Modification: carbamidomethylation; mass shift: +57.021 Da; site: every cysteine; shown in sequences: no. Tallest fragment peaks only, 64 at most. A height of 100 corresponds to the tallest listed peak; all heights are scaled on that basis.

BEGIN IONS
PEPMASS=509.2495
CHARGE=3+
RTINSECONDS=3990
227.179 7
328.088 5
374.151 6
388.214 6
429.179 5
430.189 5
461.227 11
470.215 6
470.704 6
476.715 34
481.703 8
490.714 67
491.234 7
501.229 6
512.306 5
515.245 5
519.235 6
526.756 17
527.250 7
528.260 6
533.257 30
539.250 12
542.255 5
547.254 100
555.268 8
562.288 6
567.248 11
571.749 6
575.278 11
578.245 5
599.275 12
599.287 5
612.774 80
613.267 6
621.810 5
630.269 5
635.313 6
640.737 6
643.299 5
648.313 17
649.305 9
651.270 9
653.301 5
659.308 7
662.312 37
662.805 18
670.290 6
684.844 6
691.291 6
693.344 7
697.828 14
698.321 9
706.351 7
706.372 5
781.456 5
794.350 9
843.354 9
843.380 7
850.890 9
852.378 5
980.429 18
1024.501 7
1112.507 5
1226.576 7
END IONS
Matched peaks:
430.189 b5
481.703 b9-H2O²⁺
490.714 b9²⁺
539.250 a6
547.254 b10²⁺
567.248 b6
612.774 b11²⁺
653.301 b12-H2O²⁺
662.312 b12²⁺
697.828 b13²⁺
843.354 b8
980.429 b9
Top hit: GDLSGHFEHLMVAL (99%)
Formula: C68H104N18O20S
Calculated monoisotopic mass: 1524.7395 Da
Error: -8.4 ppm
Explained intensity: 46%
Protein match: Annexin A3 (ANXA3, P12429)
Residues: 74-87
Observed mass: 1524.727 Da
Residues the ladder does not order: G1-G5, F7-E8

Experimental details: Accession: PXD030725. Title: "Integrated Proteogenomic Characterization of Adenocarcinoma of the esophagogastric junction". The biological source of the sample is Homo sapiens. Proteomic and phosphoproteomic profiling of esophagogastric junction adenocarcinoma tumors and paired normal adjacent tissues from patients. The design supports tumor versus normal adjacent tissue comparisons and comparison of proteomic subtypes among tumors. Conditions of this sample: material: esophagogastric junction tissue. Digestion enzyme: trypsin. The mass spectrometer was autoflex.